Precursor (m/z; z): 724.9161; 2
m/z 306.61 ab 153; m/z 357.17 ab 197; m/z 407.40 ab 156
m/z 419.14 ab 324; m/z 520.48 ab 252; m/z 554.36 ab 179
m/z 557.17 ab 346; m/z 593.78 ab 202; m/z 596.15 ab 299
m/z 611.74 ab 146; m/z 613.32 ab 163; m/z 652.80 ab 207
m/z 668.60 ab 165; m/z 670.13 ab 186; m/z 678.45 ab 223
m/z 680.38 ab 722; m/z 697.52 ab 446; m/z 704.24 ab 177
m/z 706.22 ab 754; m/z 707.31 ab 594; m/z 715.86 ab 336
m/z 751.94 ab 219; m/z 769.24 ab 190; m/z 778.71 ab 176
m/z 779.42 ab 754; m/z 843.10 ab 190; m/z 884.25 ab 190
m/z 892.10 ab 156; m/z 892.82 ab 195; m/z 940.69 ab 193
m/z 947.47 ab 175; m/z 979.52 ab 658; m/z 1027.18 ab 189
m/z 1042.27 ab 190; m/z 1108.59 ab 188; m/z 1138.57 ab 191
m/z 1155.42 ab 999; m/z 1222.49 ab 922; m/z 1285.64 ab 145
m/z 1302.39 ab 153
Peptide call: ILNESLVC[+57.0215]LLFK - 99%
Mods: carbamidomethylation on C8
Formula: C67H113N15O18S
Precursor mass error: +4.7 ppm
Species: Acetobacterium wieringae
Precursor neutral mass: 1447.818 Da
Order taken from the database: none
Explained peaks: y3 at 407.40, y4 at 520.48, b5 at 557.17, y10^2 at 611.74, y11^2 at 668.60, b6 at 670.13, y5 at 680.38, precursor-18^2 at 715.86, b7 at 769.24, y6 at 779.42, y8 at 979.52, b9 at 1042.27, y9 at 1108.59, b10-17 at 1138.57, b10 at 1155.42, y10 at 1222.49, b11-17 at 1285.64, b11 at 1302.39

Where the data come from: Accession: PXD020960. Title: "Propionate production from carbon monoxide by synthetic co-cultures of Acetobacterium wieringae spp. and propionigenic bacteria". Organisms in this study: Acetobacterium wieringae and Anaerotignum neopropionicum DSM 3847. Enzyme used for proteolysis: trypsin. Instrument used: LTQ Orbitrap. Fragmentation used: CID. The fragment scans are low resolution (about ±0.5 m/z).